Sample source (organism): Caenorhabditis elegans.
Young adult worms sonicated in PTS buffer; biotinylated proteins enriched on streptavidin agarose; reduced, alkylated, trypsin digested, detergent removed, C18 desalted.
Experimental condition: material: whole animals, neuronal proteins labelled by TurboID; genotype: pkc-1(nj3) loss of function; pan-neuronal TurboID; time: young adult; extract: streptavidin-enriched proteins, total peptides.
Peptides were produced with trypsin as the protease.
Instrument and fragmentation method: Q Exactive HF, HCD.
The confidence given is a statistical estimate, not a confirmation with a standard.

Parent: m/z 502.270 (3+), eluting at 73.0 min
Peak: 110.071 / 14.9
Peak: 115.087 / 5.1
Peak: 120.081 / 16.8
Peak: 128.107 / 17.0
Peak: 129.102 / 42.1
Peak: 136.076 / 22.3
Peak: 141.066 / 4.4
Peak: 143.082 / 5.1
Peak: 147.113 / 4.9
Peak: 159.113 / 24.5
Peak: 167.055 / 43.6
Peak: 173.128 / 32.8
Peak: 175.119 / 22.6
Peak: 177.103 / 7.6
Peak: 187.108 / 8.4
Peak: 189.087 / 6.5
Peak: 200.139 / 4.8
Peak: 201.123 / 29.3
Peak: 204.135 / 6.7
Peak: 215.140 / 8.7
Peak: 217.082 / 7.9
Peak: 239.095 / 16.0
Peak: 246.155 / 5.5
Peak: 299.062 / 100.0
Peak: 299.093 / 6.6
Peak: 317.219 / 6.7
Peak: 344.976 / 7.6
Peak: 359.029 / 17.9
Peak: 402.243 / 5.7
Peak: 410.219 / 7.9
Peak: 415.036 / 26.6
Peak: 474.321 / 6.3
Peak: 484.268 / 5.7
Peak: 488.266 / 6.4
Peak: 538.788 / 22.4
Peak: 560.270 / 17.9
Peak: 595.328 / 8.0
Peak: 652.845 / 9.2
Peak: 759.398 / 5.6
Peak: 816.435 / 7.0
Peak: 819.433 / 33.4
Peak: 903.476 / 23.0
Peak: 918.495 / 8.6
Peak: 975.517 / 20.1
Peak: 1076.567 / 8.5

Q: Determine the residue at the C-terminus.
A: Arginine [R].

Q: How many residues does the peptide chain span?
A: 14 residues long.

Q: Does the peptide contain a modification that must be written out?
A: The answer is no.

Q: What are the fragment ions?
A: y7+ = 819.433 | a2+ = 173.128 | b2+ = 201.123 | y1+ = 175.119 | y10++ = 538.788 | y9+ = 975.517 | y12++ = 652.845 | y8+ = 918.495 | y10+ = 1076.567 | y11++ = 595.328 | y7++ = 410.219 | y9++ = 488.266 | y3+ = 402.243

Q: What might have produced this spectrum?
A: VTDLTGVSSDKLNR
Reliability: 99%

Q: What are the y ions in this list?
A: y1, y3, y7, y8, y9, y10, y11 and y12.